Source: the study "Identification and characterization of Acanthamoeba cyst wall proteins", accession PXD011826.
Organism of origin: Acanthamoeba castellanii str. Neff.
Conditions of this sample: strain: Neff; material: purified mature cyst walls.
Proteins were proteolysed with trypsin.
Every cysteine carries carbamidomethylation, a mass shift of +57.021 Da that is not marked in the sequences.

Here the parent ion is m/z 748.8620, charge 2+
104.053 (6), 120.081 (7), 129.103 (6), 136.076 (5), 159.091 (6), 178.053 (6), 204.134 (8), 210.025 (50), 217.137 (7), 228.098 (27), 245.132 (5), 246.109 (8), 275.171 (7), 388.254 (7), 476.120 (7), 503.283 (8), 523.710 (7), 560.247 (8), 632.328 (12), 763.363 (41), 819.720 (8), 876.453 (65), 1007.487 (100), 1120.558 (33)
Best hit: ASSMLMLMEDLAGK [secure, 99%]
PTMs: none
Chemical formula: C62H109N15O21S3
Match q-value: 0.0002
Source protein: UBA/TS-N domain containing protein (ACA1_256380, L8GF49)
Species: Acanthamoeba castellanii
Neutral mass: 1495.709 Da
Order taken from the database: A1-S3, G13-K14
Labelled peaks: imm(M) = 104.053; y1-18 = 129.103; y2 = 204.134; internal ML-28 = 217.137; b3-18 = 228.098; internal ML = 245.132; b3 = 246.109; y3 = 275.171; y4 = 388.254; y5 = 503.283; y6 = 632.328; y7 = 763.363; y8 = 876.453; y9 = 1007.487; y10 = 1120.558